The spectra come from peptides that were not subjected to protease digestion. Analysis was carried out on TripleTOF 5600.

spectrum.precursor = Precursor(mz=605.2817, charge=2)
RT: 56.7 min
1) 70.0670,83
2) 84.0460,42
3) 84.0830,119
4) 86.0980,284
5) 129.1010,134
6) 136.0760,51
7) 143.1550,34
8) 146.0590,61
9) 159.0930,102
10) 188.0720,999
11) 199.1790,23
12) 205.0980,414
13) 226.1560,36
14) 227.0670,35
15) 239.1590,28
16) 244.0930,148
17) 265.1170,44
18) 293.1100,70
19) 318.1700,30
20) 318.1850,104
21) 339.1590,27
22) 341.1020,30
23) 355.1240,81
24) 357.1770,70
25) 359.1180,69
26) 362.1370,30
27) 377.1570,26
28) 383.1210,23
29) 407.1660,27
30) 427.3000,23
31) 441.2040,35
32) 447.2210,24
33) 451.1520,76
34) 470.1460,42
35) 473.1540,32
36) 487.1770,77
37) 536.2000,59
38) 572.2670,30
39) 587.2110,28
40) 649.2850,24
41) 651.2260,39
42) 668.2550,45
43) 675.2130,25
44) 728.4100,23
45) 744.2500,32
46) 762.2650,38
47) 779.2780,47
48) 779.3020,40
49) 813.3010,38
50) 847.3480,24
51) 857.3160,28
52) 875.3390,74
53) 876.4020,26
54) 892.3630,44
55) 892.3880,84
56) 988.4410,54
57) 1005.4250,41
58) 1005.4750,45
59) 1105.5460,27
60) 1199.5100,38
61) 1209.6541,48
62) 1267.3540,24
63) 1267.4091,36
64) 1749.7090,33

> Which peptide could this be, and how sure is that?
YENEDQLLW
Confidence: near certain

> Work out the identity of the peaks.
86.10: imm(L/I)
136.08: imm(Y)
159.09: imm(W)
205.10: y1
265.12: a2
293.11: b2
318.19: y2
357.18: internal DQL
359.12: internal NED
487.18: internal NEDQ
536.20: b4
651.23: b5
762.27: b6-NH3
779.28: b6
875.34: b7-NH3
892.36: b7
988.44: b8-NH3

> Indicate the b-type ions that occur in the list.
b2, b4, b5, b6 and b7.

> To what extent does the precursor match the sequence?
The error is +11.5 ppm, given a calculated m/z of 605.2748.